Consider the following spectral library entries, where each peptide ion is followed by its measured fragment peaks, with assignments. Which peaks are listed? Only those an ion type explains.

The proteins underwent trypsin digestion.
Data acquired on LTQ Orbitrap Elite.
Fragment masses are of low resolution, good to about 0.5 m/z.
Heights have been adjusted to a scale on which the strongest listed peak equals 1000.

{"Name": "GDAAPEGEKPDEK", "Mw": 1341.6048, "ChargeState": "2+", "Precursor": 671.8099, "mzs": [1067.5,1028.6,1029.6,276.2,802.5,1068.5,727.3,616.3,488.3,315.1,258.2,598.2,541.2,287.1,514.8,617.3,643.2,226.2,489.4], "intensities": [1000,693,558,557,306,282,275,209,188,159,146,114,108,83,82,79,75,75,62], "assignment": ["b11","y9","y9 M+1","y2","y7","b11 M+1","b8","y5","y4","b4","y2-H2O","b7","b6","a4","y9^2","y5 M+1","y12^2","b3-H2O","y4 M+1"]}
Confidence: confident

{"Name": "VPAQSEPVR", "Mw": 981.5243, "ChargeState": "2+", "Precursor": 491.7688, "mzs": [442.4,587.5,786.6,396.3,588.4,883.6,715.5,500.3,371.4,379.3,884.7,169.2,197.2,595.4,594.5], "intensities": [1000,742,487,426,346,341,314,271,226,218,188,163,105,79,76], "assignment": ["y8^2","y5","y7","b4","y5 M+1","y8","y6","y4","y3","b4-NH3","y8 M+1","a2","b2","b6-NH3","b6-H2O"]}
Confidence: confident